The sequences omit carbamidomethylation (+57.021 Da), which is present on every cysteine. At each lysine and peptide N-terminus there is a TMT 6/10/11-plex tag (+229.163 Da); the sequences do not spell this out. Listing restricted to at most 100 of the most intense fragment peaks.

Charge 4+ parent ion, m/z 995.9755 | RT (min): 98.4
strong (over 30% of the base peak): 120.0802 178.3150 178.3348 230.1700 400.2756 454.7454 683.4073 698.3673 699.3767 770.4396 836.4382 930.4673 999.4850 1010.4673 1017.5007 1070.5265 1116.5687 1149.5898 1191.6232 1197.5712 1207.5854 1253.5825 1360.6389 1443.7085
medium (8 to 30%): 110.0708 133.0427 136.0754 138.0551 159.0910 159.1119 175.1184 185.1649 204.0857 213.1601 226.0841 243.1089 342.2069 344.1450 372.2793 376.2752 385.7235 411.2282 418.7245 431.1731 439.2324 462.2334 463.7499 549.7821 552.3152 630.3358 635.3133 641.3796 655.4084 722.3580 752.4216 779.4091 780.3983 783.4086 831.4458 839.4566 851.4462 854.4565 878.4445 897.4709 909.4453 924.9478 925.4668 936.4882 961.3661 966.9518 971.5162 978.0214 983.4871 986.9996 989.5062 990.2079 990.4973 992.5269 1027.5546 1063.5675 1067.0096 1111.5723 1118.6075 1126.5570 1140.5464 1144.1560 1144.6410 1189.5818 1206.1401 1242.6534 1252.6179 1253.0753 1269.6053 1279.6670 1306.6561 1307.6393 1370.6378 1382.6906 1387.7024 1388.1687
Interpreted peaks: 400.28 = b2; 683.41 = b4; 1191.62 = y11; 1017.50 = b7; 770.44 = b5; 699.38 = y5; 1360.64 = b10; 230.17 = intact tag; 999.49 = b7-H2O; 1443.71 = y13; 836.44 = y6; 120.08 = imm. F; 1116.57 = b8; 1197.57 = y21²⁺; 1010.47 = y18²⁺; 1253.58 = y22-NH3²⁺ isotope; 930.47 = b6; 1306.66 = y12; 1067.01 = y19²⁺; 992.53 = y8; 909.45 = y16²⁺; 175.12 = y1; 722.36 = y13²⁺; 1140.55 = y20²⁺; 1063.57 = y9; 110.07 = imm. H; 1269.61 = b32³⁺; 439.23 = y3; 159.09 = imm. W; 552.32 = y4; 1253.08 = y22-NH3²⁺; 752.42 = b5-H2O; 136.08 = imm. Y; 418.72 = y6²⁺; 344.15 = internal VED; 243.11 = internal QN; 966.95 = y17²⁺; 989.51 = a7; 431.17 = internal SVED; 133.04 = imm. C(cam); 462.23 = internal NFLS; 372.28 = a2; 655.41 = a4
Top hit: GLPWSCSVEDVQNFLSDCTIHDGAAGVHFIYTR (0.99)
PTMs: only the fixed ones
Monoisotopic mass: 3979.8824 Da
Explained intensity: 54%
Source protein: Heterogeneous nuclear ribonucleoprotein F (HNRNPF, P52597)
Neutral mass: 3979.873 Da
Residues whose order the peaks leave open: G1-L2, P3-W4, E9-D10, V11-Q12, C18-I20, G23-A24, G26-V27, Y31-T32

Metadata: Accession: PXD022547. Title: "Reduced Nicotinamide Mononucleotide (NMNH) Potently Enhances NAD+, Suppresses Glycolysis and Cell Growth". This sample is of Homo sapiens origin. Digestion protease: trypsin. The instrument was Orbitrap Fusion Lumos, and the fragmentation method was HCD.